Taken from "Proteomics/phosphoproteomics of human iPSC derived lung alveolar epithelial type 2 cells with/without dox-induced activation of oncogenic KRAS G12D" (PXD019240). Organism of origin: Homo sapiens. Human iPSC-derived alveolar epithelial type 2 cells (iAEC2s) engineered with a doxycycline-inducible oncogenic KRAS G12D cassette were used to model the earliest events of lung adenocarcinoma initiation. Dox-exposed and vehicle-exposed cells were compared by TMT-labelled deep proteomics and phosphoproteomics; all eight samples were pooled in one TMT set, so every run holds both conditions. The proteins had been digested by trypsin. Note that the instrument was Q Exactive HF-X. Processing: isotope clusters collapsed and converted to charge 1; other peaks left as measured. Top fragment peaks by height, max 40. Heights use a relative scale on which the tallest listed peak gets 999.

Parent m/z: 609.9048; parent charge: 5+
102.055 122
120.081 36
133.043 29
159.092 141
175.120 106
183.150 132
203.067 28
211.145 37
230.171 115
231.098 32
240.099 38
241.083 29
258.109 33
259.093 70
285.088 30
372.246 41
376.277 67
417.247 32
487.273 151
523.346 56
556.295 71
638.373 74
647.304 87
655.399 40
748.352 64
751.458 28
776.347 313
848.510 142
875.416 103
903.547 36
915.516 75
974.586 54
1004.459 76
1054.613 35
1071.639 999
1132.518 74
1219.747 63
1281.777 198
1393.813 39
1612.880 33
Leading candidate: [TMT6plex]-AADC[Carbamidomethyl]EVEQWDSDEPIPAK[TMT6plex]ELER (99%)
Molecular formula: C125[13C]8H207N31[15N]2O46S | Cleavages seen: 14 of 21 | Organism: Homo sapiens | Observed mass: 3044.488 Da | Residues the ladder does not order: A1-A2, W9-D10, S11-E13, P14-I15, K18-E19, L20-E21
Annotation:
- 102.055: Imm-E
- 133.043: Imm-C(cam)
- 159.092: Imm-W
- 175.120: y1
- 183.150: int(PI-CO)
- 203.067: int(DS)
- 211.145: int(PI)
- 230.171: tag ion
- 240.099: int(EQ-H2O)
- 258.109: int(EQ)
- 372.246: b2
- 417.247: y3
- 487.273: b3
- 647.304: b4
- 655.399: int(PAK[TMT6plex]E)
- 748.352: a5
- 776.347: b5
- 875.416: b6
- 903.547: y5
- 974.586: y6
- 1004.459: b7
- 1054.613: y7-NH3
- 1071.639: y7
- 1132.518: b8
- 1281.777: y9
- 1612.880: y12